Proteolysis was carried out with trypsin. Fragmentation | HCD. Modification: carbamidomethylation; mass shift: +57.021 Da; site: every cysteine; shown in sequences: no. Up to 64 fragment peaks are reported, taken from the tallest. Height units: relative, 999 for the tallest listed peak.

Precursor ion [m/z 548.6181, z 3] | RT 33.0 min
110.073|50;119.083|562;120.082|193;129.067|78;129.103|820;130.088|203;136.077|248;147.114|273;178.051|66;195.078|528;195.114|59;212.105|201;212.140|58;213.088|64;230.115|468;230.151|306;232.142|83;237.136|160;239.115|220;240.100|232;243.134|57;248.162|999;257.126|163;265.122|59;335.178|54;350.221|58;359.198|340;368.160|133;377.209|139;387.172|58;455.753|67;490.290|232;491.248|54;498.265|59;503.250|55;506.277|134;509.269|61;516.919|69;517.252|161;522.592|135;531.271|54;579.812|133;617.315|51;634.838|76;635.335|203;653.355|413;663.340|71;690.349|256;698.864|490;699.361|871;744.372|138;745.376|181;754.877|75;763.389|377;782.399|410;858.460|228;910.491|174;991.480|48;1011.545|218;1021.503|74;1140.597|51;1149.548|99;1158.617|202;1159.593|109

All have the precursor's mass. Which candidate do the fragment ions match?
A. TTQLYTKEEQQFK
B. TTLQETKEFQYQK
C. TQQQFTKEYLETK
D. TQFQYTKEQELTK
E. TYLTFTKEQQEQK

The answer is C. Matched ions (b and y): 1 for A, 1 for B, 14 for C, 4 for D and 3 for E.

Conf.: 0.99
Fragment matches:
imm F 120.082
y1-H2O 129.103
y1-NH3 130.088
imm Y 136.077
y1 147.114
b2-H2O 212.105
b2-NH3 213.088
b2 230.115
y2-H2O 230.151
y4-NH3^2 237.136
int(LE) 243.134
y2 248.162
int(QQ) 257.126
y3-H2O 359.198
y3 377.209
y7^2 455.753
y4 490.290
y8^2 506.277
y9^2 579.812
y10-H2O^2 634.838
y5-H2O 635.335
y5 653.355
y11-H2O^2 698.864
y11-NH3^2 699.361
y12-NH3^2 763.389
y6 782.399
y7 910.491
b8 991.480
y8 1011.545
y9-H2O 1140.597
y9 1158.617